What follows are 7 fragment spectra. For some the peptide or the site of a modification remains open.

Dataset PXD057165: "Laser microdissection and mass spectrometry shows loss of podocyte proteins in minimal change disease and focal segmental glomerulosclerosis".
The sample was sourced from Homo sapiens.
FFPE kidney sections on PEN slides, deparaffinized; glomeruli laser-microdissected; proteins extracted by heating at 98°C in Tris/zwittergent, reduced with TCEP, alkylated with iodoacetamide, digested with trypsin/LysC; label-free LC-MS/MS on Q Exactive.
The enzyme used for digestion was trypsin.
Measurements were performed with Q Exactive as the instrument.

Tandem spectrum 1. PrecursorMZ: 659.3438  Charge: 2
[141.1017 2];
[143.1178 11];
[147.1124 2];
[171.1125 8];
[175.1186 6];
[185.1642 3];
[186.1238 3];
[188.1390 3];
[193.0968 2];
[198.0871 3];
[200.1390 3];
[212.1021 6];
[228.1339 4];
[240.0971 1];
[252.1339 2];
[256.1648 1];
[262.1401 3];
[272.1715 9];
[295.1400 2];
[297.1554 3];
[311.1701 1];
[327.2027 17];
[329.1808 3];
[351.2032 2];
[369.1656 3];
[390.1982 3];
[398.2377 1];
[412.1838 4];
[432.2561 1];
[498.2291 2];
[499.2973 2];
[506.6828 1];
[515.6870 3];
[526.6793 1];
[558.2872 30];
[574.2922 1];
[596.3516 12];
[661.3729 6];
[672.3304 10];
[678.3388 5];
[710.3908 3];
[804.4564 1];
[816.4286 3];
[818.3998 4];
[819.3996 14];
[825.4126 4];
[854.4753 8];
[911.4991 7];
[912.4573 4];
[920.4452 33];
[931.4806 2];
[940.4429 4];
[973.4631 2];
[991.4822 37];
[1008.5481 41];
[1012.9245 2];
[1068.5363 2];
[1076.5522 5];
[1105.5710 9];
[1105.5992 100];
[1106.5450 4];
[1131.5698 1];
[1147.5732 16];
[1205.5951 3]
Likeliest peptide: unidentified

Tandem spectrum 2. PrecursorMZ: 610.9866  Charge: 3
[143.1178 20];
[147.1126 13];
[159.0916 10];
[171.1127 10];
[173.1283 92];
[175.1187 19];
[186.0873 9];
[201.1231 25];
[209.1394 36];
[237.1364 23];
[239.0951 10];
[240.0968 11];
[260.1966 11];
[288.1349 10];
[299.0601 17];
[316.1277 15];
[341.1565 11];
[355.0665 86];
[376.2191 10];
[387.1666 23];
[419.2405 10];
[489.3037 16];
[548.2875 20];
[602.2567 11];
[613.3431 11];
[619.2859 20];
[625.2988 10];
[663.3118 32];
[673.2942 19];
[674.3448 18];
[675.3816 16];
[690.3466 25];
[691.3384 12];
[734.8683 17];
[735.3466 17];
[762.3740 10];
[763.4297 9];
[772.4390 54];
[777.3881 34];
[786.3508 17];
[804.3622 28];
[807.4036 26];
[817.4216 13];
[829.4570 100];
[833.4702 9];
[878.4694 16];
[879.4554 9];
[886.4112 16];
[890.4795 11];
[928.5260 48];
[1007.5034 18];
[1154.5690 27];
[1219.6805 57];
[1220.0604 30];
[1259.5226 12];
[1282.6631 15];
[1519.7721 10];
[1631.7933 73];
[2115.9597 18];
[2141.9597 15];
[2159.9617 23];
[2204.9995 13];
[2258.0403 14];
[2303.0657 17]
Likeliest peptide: (cam)-QFASQANVVGPWIQTK
Chance of being right: 0.75
Not ruled out: something unlisted (0.25)
Fragment ions:
- y1, 147.1126
- immonium W, 159.0916
- b1, 186.0873
- b2-NH3, 316.1277
- y3, 376.2191
- b3-NH3, 387.1666
- y4, 489.3037
- b5-NH3, 602.2567
- b5, 619.2859
- b6-NH3, 673.2942
- y5, 675.3816
- y6, 772.4390
- b7-H2O, 786.3508
- b7, 804.3622
- y7, 829.4570
- b8-NH3, 886.4112
- y8, 928.5260

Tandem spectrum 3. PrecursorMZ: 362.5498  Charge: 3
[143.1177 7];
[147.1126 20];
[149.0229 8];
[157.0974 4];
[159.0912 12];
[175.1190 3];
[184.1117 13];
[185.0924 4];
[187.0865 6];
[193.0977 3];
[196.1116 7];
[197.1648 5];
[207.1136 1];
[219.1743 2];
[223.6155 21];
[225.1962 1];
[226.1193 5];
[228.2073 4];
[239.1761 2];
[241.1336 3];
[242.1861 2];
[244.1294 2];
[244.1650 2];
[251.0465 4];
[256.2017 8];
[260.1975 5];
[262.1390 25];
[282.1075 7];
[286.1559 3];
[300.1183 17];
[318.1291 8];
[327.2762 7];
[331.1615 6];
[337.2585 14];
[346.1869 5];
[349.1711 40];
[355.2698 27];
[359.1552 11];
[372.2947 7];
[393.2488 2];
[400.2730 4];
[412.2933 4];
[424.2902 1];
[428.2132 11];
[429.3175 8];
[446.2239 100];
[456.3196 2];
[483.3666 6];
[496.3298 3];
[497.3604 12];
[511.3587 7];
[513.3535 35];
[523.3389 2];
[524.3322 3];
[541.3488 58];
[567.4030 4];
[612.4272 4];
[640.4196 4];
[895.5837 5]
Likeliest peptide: K(me)LVWVPSDK
Chance of being right: 0.90
Not ruled out: nothing close
Elemental formula: C52H84N12O13; Calculated mass: 1084.6281 Da; Source protein: Myosin-9 (MYH9, P35579); Organism: Homo sapiens
Fragment ions:
- y1, 147.1126
- PS-CO internal, 157.0974
- immonium W, 159.0912
- PS internal, 185.0924
- y4 2+, 223.6155
- a2, 228.2073
- b2-NH3, 239.1761
- y2-H2O, 244.1294
- b2, 256.2017
- y2, 262.1390
- PSD-H2O internal, 282.1075
- VW internal, 286.1559
- PSD internal, 300.1183
- a3, 327.2762
- y3-H2O, 331.1615
- b3-H2O, 337.2585
- y3, 349.1711
- b3, 355.2698
- y4-H2O, 428.2132
- y4, 446.2239
- a4, 513.3535
- b4-H2O, 523.3389
- b4, 541.3488
- b5, 640.4196

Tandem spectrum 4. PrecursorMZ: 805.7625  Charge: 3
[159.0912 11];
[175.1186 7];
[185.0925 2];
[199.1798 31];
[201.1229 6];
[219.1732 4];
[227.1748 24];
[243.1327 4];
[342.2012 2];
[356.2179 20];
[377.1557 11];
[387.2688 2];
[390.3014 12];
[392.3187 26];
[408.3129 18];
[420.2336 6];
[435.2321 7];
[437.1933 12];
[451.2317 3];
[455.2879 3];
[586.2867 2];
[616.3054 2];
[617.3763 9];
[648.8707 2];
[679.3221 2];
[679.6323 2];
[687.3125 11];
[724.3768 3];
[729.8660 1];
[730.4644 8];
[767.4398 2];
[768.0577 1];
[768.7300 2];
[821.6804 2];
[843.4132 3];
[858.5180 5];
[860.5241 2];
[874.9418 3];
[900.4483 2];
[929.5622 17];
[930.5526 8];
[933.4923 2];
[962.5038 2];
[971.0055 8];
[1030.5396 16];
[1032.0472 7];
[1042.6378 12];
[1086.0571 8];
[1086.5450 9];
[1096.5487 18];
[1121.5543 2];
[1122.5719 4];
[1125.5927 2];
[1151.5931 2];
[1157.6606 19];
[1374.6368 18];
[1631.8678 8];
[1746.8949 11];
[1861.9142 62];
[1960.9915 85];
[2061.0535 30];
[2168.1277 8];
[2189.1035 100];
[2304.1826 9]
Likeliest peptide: LLEVVDDMLAHDIAQLMVLVR, carrying a sodium ion in place of a proton (+21.982 Da) at an undetermined site
Chance of being right: 0.90
Not ruled out: nothing close
Source protein: EH domain-containing protein 3 (EHD3, Q9NZN3); Organism: Homo sapiens
Fragment ions:
- y1, 175.1186
- a2, 199.1798
- b2, 227.1748
- LE internal, 243.1327
- LEV internal, 342.2012
- b3, 356.2179
- y3, 387.2688
- b4, 455.2879
- y5, 617.3763
- b12 2+, 687.3125
- y6, 730.4644
- b15 2+, 843.4132
- y7, 858.5180
- y8, 929.5622
- y18 2+, 1030.5396
- y9, 1042.6378
- y19-H2O 2+, 1086.0571
- y19-NH3 2+, 1086.5450
- b10, 1121.5543
- y20 2+, 1151.5931
- y10, 1157.6606
- y15, 1746.8949
- y16, 1861.9142
- y17, 1960.9915
- y19, 2189.1035

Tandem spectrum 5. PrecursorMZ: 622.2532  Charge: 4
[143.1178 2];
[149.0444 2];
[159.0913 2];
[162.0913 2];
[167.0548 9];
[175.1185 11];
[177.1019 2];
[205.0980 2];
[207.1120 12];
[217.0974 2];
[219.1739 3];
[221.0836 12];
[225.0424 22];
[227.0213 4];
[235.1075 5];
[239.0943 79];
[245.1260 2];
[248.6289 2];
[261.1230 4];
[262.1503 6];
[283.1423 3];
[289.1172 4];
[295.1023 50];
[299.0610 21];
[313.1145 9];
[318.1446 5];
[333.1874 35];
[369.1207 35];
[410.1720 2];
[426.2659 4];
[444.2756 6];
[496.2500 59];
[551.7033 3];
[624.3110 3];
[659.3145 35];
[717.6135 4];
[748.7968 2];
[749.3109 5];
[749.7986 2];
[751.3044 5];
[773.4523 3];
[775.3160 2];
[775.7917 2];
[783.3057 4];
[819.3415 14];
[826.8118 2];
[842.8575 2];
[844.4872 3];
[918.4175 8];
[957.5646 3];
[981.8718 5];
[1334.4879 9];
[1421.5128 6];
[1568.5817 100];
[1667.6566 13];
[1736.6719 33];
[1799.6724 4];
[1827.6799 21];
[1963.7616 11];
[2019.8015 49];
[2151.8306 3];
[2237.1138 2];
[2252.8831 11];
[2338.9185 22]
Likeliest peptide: FSTMPFLYC(cam)NPGDVC(cam)YYASR + a calcium ion in place of two protons (+37.947 Da) (site open)
Chance of being right: 0.90
Not ruled out: nothing close
Source protein: Collagen alpha-2(IV) chain (COL4A2, P08572); Organism: Homo sapiens
Fragment ions:
- y1, 175.1185
- a2, 207.1120
- b2-H2O, 217.0974
- b2, 235.1075
- y2-NH3, 245.1260
- y4 2+, 248.6289
- y2, 262.1503
- b3-H2O, 318.1446
- y3, 333.1874
- y6 2+, 410.1720
- y4, 496.2500
- y5, 659.3145
- y6, 819.3415
- y7, 918.4175
- b13, 1568.5817
- b14, 1667.6566
- b15, 1827.6799
- y16, 2019.8015
- y19, 2338.9185

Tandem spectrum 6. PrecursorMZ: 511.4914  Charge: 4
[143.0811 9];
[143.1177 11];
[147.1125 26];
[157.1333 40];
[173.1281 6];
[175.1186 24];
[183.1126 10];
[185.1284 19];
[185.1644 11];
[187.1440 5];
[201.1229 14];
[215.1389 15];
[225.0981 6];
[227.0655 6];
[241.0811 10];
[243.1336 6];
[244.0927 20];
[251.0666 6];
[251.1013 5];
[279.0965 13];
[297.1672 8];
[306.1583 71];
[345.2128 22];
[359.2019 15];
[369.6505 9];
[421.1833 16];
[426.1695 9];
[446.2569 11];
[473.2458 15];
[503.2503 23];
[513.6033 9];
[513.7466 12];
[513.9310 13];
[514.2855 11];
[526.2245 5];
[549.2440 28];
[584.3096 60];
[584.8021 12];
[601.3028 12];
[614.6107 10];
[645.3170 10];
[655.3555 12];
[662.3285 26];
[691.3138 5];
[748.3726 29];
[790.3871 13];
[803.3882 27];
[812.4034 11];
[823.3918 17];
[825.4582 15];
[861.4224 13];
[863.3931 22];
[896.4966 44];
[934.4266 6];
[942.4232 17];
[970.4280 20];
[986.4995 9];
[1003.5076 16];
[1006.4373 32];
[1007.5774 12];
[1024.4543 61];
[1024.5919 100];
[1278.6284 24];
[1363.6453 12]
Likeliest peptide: ALEEETKN(deam)HEAQIQDMR
Chance of being right: 0.90
Not ruled out: nothing close
Elemental formula: C83H135N25O33S; Calculated mass: 2041.9375 Da; Source protein: Myosin-10 (MYH10, P35580); Organism: Homo sapiens
Fragment ions:
- a2, 157.1333
- y1, 175.1186
- b2, 185.1284
- y2, 306.1583
- y3, 421.1833
- y4, 549.2440
- y5, 662.3285
- b12 2+, 691.3138
- y6, 790.3871
- y7, 861.4224

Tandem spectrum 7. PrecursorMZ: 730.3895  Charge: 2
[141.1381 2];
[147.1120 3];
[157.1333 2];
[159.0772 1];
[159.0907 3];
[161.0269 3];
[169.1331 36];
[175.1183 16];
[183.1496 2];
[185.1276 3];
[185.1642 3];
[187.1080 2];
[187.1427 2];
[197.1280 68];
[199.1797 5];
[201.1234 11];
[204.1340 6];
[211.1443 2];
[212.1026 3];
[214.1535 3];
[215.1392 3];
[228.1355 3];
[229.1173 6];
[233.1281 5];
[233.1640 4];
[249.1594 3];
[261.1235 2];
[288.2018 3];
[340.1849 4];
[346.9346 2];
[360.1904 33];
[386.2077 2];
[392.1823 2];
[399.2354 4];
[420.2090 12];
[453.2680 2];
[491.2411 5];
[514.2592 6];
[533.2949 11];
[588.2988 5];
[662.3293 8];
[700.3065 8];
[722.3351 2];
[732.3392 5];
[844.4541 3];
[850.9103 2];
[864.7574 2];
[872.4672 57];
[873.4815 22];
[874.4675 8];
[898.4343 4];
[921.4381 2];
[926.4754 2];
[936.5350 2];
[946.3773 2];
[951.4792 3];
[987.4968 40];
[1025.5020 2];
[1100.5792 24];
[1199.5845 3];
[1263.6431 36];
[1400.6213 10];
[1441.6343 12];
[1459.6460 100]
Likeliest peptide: (+26)-VAYLDPLELSEGK
Chance of being right: 0.80
Not ruled out: something unlisted (0.20)
Fragment ions:
- y1, 147.1120
- a2, 169.1331
- PL-CO internal, 183.1496
- y2-NH3, 187.1080
- b2, 197.1280
- LS internal, 201.1234
- y2, 204.1340
- PL internal, 211.1443
- LD internal, 229.1173
- PLE internal, 340.1849
- b3, 360.1904
- YLD internal, 392.1823
- y4, 420.2090
- PLEL internal, 453.2680
- y5, 533.2949
- b5, 588.2988
- y6, 662.3293
- y8, 872.4672
- y9, 987.4968
- y10, 1100.5792
- y11, 1263.6431